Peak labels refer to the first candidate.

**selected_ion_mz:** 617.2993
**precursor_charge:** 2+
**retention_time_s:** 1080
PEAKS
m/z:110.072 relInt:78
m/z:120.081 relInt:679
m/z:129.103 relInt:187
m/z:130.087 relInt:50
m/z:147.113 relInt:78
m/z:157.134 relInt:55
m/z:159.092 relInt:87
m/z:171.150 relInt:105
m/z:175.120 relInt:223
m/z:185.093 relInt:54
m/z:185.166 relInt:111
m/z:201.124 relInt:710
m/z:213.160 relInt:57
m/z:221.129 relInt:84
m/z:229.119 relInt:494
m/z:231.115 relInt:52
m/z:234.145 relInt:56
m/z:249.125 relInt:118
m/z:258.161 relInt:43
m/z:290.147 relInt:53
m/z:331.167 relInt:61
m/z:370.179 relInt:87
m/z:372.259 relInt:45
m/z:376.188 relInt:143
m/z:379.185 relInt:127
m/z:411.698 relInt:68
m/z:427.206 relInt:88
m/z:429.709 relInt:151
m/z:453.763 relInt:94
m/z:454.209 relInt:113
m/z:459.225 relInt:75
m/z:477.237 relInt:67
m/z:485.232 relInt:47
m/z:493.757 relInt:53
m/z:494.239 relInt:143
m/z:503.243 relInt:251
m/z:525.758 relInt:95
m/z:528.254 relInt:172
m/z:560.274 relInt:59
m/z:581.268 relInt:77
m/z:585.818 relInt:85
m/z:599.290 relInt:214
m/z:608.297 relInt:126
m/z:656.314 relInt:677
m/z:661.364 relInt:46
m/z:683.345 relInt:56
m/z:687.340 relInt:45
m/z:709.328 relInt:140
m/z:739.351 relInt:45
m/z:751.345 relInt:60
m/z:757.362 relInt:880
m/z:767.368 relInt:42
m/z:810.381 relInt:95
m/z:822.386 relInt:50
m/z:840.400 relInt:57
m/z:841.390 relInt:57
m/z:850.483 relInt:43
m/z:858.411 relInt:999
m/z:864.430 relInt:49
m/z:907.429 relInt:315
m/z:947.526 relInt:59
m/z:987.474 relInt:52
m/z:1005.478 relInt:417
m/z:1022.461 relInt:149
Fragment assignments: y1 +R at 175.120 | y2 +D at 290.147 | y3 +H at 427.206 | y4 +T at 528.254 | y5 +A at 599.290 | y6 +G at 656.314 | y7 +T at 757.362 | y7^2 at 379.185 | y8 +T at 858.411 | y8^2 at 429.709 | y9 +F at 1005.478 | y9^2 at 503.243 | b2 +DL at 229.119 | b3 +F at 376.188 | b4 +T at 477.237 | y7-H2O at 739.351 | y7-H2O^2 at 370.179 | y8-H2O at 840.400 | y8-NH3 at 841.390 | y9-H2O at 987.474 | y9-H2O^2 at 494.239 | b4-H2O at 459.225 | b5-H2O at 560.274 | a2 at 201.124 | precursor-H2O^2 at 608.297 | int. FT-CO at 221.129 | int. FT-H2O at 231.115 | int. FT at 249.125 | H immonium at 110.072 | F immonium at 120.081
Top hit: DLFTTGATHDR
Probability correct: 99%
Also possible: -
Formula: C52H80N16O19 | Mass error: +4.4 ppm | Backbone bonds with an ion: 9 of 10 | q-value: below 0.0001 | Taxon: Nitratidesulfovibrio vulgaris | Order not shown by the fragments: D1-L2
Likely also present: VLDPTGAGDAYR/2 at m/z 617.81, with b2 at 213.160 | y5 at 581.268 | y7 at 709.328 | y8 at 810.381 | y9 at 907.429 | y10 at 1022.461

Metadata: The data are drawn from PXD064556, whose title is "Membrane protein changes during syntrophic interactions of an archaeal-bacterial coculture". The study covers Nitratidesulfovibrio vulgaris str. Hildenborough and Methanococcus maripaludis S2. Conditions of this sample: material: whole cells; medium: CCMA medium, anaerobic, 37 °C; time: stationary phase. Protease: trypsin. For these measurements the instrument was Orbitrap Exploris 480 and fragmentation was done by HCD.